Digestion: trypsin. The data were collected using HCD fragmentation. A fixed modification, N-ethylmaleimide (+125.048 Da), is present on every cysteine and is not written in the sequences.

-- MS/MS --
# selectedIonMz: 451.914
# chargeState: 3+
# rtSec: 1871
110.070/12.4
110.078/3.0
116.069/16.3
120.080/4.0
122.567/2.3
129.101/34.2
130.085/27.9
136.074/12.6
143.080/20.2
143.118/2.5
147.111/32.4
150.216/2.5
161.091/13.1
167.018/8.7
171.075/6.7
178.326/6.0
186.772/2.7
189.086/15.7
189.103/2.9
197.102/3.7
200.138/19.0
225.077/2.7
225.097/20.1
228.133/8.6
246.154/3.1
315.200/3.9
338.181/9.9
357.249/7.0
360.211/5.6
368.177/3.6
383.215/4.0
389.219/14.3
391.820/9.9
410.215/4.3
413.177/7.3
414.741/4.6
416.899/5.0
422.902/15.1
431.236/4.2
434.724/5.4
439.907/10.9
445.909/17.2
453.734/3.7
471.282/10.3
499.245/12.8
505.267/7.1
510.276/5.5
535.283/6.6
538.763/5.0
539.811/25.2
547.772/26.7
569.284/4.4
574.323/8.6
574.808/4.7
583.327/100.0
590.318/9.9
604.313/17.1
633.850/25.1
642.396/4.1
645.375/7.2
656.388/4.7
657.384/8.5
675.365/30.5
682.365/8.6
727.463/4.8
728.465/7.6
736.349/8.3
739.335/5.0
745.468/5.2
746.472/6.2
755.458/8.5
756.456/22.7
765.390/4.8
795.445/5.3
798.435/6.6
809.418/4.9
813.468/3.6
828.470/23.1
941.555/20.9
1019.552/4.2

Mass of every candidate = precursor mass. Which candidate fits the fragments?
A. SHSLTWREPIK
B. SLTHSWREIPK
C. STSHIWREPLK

Choice C (STSHIWREPLK). How many b and y ions match? 11 for A, 9 for B and 16 for C.

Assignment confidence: confident
Fragment matches:
| m/z | ion |
|---|---|
| 147.111 | y1 |
| 357.249 | y3 |
| 642.396 | y5 |
| 828.470 | y6 |
| 414.741 | y6^2 |
| 941.555 | y7 |
| 471.282 | y7^2 |
| 539.811 | y8^2 |
| 360.211 | y8^3 |
| 583.327 | y9^2 |
| 389.219 | y9^3 |
| 633.850 | y10^2 |
| 422.902 | y10^3 |
| 189.086 | b2 |
| 413.177 | b4 |
| 434.724 | b7^2 |
| 499.245 | b8^2 |
| 547.772 | b9^2 |
| 604.313 | b10^2 |
| 129.101 | y1-H2O |
| 130.085 | y1-NH3 |
| 574.323 | y9-H2O^2 |
| 574.808 | y9-NH3^2 |
| 171.075 | b2-H2O |
| 538.763 | b9-H2O^2 |
| 161.091 | a2 |
| 445.909 | p-H2O^3 |
| 197.102 | SH-CO internal |
| 225.097 | SH internal |
| 338.181 | SHI internal |
| 569.284 | WREP internal |
| 110.070 | immonium H |